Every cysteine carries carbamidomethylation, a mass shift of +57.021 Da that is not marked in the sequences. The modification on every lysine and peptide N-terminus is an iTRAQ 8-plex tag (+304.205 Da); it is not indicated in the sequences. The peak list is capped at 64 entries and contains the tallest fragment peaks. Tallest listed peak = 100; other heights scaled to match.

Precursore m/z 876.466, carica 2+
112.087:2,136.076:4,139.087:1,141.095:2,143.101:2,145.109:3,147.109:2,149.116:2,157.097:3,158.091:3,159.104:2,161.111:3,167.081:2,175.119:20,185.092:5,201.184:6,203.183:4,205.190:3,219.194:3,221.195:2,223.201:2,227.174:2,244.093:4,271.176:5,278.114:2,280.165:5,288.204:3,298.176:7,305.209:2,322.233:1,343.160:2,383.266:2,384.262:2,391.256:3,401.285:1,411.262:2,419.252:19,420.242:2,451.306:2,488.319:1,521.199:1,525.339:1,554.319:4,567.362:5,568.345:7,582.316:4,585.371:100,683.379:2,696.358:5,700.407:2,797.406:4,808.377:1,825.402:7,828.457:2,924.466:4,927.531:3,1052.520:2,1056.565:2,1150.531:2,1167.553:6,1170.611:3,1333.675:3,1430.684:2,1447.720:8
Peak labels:
- immonium R-NH3, 112.09
- immonium Y, 136.08
- PS-CO internal, 157.10
- y1-NH3, 158.09
- PS-H2O internal, 167.08
- y1, 175.12
- PS internal, 185.09
- LL internal, 227.17
- NE internal, 244.09
- y2-NH3, 271.18
- YN internal, 278.11
- PSL-H2O internal, 280.17
- y2, 288.20
- PSL internal, 298.18
- NEV internal, 343.16
- y3-NH3, 384.26
- a1, 391.26
- y3, 401.29
- PSLL internal, 411.26
- b1, 419.25
- y4, 488.32
- a2, 554.32
- y5-H2O, 567.36
- y5-NH3, 568.35
- b2, 582.32
- y5, 585.37
- y6-NH3, 683.38
- b3, 696.36
- y6, 700.41
- a4, 797.41
- b4-NH3, 808.38
- b4, 825.40
- y7, 828.46
- b5, 924.47
- y8, 927.53
- b6, 1052.52
- y9, 1056.57
- b7-NH3, 1150.53
- b7, 1167.55
- y10, 1170.61
- y11, 1333.68
- b10-NH3, 1447.72
Likeliest peptide: NYNEVQDPSLLR, almost certain
Modified residues: only the fixed ones
Share of listed intensity explained: 84%
Cleavages seen: 11 of 11
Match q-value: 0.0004
Source protein: Lutein deficient 1-like protein (LUT1-1, B7GCY2)
Residues: 373-384
Organism: Phaeodactylum tricornutum
Observed mass: 1750.917 Da
Stretches of unproven order: none

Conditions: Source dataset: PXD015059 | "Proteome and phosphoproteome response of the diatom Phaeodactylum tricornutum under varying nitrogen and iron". The material is from Phaeodactylum tricornutum. The protease here was trypsin. The instrument used was LTQ Orbitrap Velos.